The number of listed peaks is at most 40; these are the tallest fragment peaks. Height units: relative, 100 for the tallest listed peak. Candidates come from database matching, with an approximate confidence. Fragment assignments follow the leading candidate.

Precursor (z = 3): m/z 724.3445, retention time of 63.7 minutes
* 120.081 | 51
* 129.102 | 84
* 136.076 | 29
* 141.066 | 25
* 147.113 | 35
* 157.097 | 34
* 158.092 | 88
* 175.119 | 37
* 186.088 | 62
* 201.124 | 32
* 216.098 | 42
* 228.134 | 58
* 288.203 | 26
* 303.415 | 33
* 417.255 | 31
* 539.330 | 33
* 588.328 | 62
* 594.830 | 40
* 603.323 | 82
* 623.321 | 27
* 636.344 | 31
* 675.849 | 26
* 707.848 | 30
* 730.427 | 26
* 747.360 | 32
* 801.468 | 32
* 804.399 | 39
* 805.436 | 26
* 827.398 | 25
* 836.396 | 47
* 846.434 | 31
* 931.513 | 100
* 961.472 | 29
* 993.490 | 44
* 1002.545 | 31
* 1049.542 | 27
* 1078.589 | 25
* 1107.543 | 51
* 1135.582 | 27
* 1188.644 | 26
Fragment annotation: y1 +R = 175.119 | y3 +KN = 417.255 | y6 +AEI = 730.427 | y7 +A = 801.468 | y9 +TM[+15.9949] = 1049.542 | y12 2+ +AFM[+15.9949] = 707.848 | y14 2+ +EQ = 836.396 | y17 2+ +TNV = 993.490 | b2 +NA = 186.088 | y12-CH4SO 2+ = 675.849 | y14-CH4SO 2+ = 804.399 | y14-H2O 2+ = 827.398 | y17-CH4SO 2+ = 961.472 | a2 = 158.092 | Imm-F = 120.081
Best candidate: NATNVEQAFM[+15.9949]TM[+15.9949]AAEIKNR
Confidence: 90%
Modifications: oxidation on M10 and oxidation on M12
Formula: C89H147N27O32S2
Matched intensity: 37%
From protein: NAD(P)(+)--arginine ADP-ribosyltransferase (Rab1A, A0A2B4SBD0)
Residues: 634-652
Taxon: Stylophora pistillata
Measured neutral mass: 2170.012 Da
Order not shown by the fragments: N1-A2, T3-V5, E6-Q7, A8-M10, T11-M12, A14-I16, K17-N18

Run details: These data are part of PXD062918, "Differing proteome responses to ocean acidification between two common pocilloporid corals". Source organism: Stylophora pistillata. Recorded for this sample: material: whole body tissue; treatment: seawater pCO2 ~480 ppm (control); time: 62 days; medium: seawater at 28 C; method: Q Exactive HF, label-free. Digestion enzyme: trypsin. The data were collected using HCD fragmentation.